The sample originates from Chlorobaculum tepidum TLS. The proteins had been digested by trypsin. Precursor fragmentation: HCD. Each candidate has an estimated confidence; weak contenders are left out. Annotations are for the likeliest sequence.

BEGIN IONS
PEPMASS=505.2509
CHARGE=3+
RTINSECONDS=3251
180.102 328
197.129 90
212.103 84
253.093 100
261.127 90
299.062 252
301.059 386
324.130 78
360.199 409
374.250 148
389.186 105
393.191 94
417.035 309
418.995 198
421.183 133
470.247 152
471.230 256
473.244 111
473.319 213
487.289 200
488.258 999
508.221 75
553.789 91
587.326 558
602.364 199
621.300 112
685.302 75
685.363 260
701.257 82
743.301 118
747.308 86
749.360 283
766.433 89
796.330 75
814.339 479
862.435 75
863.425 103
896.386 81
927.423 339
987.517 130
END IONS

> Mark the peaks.
360.199 -> y3 +GQR | 488.258 -> y4 +Q | 587.326 -> y5 +V | 987.517 -> y9 | 743.301 -> b6 | 814.339 -> b7 +A | 927.423 -> b8 +L | 470.247 -> y4-H2O | 471.230 -> y4-NH3 | 553.789 -> y10-H2O(2+) | 796.330 -> b7-H2O | 863.425 -> b8-CH4SO

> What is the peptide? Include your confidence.
1) IEM(ox)HTDALVQGQR [high]

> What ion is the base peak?
m/z 488.258 = y4; the last 4 residues (QGQR), charge 1+.

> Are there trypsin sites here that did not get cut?
Count: 0.

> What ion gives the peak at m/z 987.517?
m/z 987.517 is due to y9, that is, the last 9 residues (TDALVQGQR), charge 1+.